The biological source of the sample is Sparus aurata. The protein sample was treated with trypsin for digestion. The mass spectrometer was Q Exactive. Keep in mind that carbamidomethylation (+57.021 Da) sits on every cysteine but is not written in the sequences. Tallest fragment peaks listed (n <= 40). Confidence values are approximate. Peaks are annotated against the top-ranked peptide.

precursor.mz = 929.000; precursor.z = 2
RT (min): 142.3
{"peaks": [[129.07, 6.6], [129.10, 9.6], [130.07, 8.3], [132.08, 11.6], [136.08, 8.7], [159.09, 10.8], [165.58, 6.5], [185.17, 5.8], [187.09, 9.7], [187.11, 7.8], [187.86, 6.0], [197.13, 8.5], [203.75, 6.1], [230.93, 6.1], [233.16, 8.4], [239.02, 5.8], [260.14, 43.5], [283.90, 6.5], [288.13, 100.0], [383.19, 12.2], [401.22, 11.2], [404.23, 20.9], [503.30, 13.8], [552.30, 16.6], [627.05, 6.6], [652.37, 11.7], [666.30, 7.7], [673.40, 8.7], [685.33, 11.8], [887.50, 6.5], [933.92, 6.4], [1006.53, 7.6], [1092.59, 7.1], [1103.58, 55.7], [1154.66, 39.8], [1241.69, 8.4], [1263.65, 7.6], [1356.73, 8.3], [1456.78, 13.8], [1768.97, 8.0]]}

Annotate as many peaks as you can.
288.13: b2 | 260.14: a2 | 1154.66: y11 | 404.23: y3 | 1456.78: y14 | 503.30: y4 | 383.19: internal PVAD | 685.33: b6-H2O | 401.22: b3 | 159.09: immonium W | 129.10: y1-H2O | 673.40: y6 | 197.13: internal PV | 1241.69: y12 | 887.50: y8

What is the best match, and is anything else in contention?
  TWITNSPVADVAVVWAK: confident, 99%